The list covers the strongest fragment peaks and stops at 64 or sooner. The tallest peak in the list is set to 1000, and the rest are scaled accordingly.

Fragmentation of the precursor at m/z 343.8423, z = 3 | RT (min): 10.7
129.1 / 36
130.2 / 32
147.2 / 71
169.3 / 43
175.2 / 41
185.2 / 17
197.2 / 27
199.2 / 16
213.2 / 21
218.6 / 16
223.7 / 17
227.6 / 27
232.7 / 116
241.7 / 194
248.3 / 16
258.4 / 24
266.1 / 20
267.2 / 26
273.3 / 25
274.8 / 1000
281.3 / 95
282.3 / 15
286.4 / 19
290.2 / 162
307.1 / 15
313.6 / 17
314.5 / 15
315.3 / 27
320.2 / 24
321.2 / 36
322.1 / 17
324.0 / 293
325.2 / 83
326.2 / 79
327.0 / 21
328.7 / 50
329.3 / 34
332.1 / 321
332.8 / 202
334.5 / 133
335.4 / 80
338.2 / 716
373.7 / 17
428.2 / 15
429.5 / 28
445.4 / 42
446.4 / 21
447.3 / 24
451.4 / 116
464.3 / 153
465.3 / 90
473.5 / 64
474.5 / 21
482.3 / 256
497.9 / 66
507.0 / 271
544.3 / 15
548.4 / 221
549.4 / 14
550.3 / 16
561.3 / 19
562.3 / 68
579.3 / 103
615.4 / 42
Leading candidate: QHSEPLYR, firm, 99%
Modified residues: none
Precursor error: +1.1 ppm
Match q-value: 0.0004
From protein: NADH dehydrogenase [ubiquinone] 1 alpha subcomplex subunit 5 (A0A8W8L022)
Protein's organism: Magallana gigas
Precursor neutral mass: 1028.505 Da
Order not shown by the fragments: Q1-H2, S3-E4
Peak identities: 175.2 = y1 | 232.7 = b4-H2O^2 | 241.7 = b4^2 | 266.1 = b2 | 274.8 = y4^2 | 281.3 = b5-H2O^2 | 290.2 = b5^2 | 321.2 = y2-NH3 | 338.2 = y2 | 451.4 = y3 | 464.3 = b4-H2O | 482.3 = b4 | 548.4 = y4 | 549.4 = y4+i | 562.3 = b5-NH3 | 579.3 = b5

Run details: The sample is from Magallana gigas. Experimental condition: material: gill mitochondria. Proteins were subjected to digestion with trypsin. The fragmentation method was CID. Fragments were measured at unit resolution, so match them within 0.5 m/z.